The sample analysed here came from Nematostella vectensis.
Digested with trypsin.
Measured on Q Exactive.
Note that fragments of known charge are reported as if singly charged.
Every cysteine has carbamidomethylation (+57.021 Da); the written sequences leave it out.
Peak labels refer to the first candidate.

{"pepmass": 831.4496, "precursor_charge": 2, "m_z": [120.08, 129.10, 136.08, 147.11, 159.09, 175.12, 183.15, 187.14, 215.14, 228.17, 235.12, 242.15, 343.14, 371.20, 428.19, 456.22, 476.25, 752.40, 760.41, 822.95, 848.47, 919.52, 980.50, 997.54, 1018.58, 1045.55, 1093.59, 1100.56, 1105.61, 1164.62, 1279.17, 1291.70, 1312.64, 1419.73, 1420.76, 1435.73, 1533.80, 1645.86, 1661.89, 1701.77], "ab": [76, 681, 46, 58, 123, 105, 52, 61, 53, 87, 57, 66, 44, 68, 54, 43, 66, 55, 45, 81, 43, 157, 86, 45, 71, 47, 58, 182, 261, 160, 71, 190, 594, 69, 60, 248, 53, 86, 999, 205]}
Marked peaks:
120.08  F immonium
159.09  W immonium
175.12  y1
371.20  b3
822.95  precursor-NH3++
848.47  y6
919.52  y7
1018.58  y8
1105.61  y9
1291.70  y10
1419.73  y11
1533.80  y12
1661.89  precursor
Sequence: KNQWSVAQVFIWR (confident, 99%)
Elemental formula: C79H116N22O18 | Theoretical neutral mass: 1660.8838 Da | Explained intensity: 41% | From protein: Methyltransferase type 11 domain-containing protein (NEMVEDRAFT_v1g178601, A7RJ18)